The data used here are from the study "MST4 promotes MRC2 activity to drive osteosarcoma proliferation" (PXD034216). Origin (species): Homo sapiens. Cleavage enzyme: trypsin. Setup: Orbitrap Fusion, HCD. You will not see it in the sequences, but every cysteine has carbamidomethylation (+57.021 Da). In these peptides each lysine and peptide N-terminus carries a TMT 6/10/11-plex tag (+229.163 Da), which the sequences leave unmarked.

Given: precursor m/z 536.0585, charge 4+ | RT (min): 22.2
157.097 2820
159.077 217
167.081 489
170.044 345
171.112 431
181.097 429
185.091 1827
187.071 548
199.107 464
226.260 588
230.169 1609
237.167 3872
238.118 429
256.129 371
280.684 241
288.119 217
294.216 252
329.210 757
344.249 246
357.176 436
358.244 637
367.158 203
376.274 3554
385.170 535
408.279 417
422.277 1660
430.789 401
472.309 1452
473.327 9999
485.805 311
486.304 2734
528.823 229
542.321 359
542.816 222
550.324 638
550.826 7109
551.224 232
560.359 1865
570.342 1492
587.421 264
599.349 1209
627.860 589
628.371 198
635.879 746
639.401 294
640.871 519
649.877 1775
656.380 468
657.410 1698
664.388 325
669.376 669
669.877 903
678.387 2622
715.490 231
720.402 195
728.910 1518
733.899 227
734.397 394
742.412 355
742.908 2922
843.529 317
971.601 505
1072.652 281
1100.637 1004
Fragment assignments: int(PS-CO) = 157.10, int(TG) = 159.08, int(PS-H2O) = 167.08, int(PT-CO) = 171.11, int(PT-H2O) = 181.10, int(PS) = 185.09, int(GE) = 187.07, int(PT) = 199.11, cleaved tag = 230.17, y2^2 = 237.17, int(PTG-H2O) = 238.12, int(PTG) = 256.13, y3^2 = 280.68, int(TGE) = 288.12, b1^2 = 294.22, y4^2 = 329.21, b2^2 = 358.24, y1 = 376.27, int(EPTG) = 385.17, b3^2 = 422.28, y2 = 473.33, b4^2 = 486.30, b5^2 = 550.83, y3 = 560.36, b1 = 587.42, b6^2 = 599.35, y4-H2O = 639.40, b7-H2O^2 = 640.87, b7^2 = 649.88, y4 = 657.41, b8-H2O^2 = 669.38, b8-NH3^2 = 669.88, b8^2 = 678.39, b2 = 715.49, b9-H2O^2 = 733.90, b9-NH3^2 = 734.40, b9^2 = 742.91, b4 = 971.60, a5 = 1072.65, b5 = 1100.64
Sequence: KQQQEPTGEPSPK
Reliability: 99%
Other possibilities: nothing close
Modified residues: only the fixed ones | Elemental formula: C85[13C]12H160N21[15N]3O29 | Calculated mass: 2140.2097 Da | Precursor error: -2.2 ppm | Explained intensity: 83% | Source protein: High mobility group protein HMGI-C (HMGA2, P52926) | Position in protein: 34-46 | Protein's organism: Homo sapiens